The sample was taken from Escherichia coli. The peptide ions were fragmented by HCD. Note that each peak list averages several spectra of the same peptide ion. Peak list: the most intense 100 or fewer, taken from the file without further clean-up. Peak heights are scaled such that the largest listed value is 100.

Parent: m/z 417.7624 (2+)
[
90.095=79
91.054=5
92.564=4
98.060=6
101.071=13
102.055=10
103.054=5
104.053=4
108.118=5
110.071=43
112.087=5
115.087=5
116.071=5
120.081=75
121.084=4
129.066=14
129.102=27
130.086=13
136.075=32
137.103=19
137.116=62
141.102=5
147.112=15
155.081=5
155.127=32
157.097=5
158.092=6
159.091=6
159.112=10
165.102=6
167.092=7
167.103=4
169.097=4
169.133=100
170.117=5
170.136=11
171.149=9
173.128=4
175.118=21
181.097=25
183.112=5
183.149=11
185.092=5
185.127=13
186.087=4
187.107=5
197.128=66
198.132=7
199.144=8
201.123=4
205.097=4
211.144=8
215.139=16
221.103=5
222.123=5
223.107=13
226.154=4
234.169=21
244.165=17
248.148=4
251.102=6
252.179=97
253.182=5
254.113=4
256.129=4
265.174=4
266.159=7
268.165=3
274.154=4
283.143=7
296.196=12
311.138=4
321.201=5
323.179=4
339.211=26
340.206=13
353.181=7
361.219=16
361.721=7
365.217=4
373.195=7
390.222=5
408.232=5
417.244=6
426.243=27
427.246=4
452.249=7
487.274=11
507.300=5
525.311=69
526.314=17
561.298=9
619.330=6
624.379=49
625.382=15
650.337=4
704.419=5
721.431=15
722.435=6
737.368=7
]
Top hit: IPVVSSPK[Label:13C(6)15N(2)]
ID confidence: 99%
PTMs: a heavy SILAC label on K8 | Calculated mass: 833.5102 Da | Intensity explained: 35% | Protein match: Glutamine synthetase (glnA, P0A9C5) | Position in protein: 346-353 | Species: Escherichia coli | Order taken from the database: none
Labelled peaks:
- y1, 155.13
- y2, 252.18
- y3, 339.21
- y4, 426.24
- y5, 525.31
- y6, 624.38
- y7, 721.43
- y7 2+, 361.22
- b2, 211.14
- y1-H2O, 137.12
- y2-H2O, 234.17
- y3-H2O, 321.20
- y4-H2O, 408.23
- y5-H2O, 507.30
- a2, 183.15
- int(PVV), 296.20
- y2 isotope, 253.18
- y7 2+ isotope, 361.72
- y4 isotope, 427.25
- y5 isotope, 526.31
- y6 isotope, 625.38
- y7 isotope, 722.44